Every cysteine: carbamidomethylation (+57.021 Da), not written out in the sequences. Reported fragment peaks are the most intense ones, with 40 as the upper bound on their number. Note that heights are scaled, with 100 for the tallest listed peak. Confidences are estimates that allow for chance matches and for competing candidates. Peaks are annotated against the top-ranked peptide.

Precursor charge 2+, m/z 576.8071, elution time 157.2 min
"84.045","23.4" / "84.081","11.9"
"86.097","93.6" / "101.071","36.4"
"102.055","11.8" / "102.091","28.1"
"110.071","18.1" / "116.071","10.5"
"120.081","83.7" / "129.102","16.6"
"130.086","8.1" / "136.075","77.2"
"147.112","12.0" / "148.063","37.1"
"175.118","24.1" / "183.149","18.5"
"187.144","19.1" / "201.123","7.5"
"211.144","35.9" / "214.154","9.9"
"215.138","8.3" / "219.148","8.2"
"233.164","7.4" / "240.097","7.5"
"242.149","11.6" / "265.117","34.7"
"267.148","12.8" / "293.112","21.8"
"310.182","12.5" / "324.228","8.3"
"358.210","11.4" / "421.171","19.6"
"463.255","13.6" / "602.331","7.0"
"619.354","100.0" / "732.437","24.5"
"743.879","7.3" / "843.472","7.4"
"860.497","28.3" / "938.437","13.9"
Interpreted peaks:
mz,ion
175.118,y1 +R
619.354,y5
310.182,y5^2
732.437,y6 +L
860.497,y7 +Q
293.112,b2 +YE
421.171,b3 +Q
358.210,y3-17
602.331,y5-17
843.472,y7-17
265.117,a2
183.149,internal LP-28
201.123,internal SI
211.144,internal LP
214.154,internal QL-28
242.149,internal QL
84.045,Imm-E-18
86.097,Imm-L/I
101.071,Imm-Q
102.055,Imm-E
120.081,Imm-F
136.075,Imm-Y
What it could be:
#1 YEQLPFSIR (very strong, 99%)
PTMs: none
Formula: C54H81N13O15
Theoretical neutral mass: 1151.5975 Da
Precursor error: +1.9 ppm
Matched intensity: 74%
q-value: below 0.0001
Precursor neutral mass: 1151.600 Da
Order not shown by the fragments: Y1-E2, P5-I8

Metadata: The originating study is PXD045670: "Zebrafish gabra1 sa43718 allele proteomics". The sample analysed here came from Danio rerio. Sample conditions: material: whole brain homogenate. Protease for the digest: trypsin. Instrument | Q Exactive.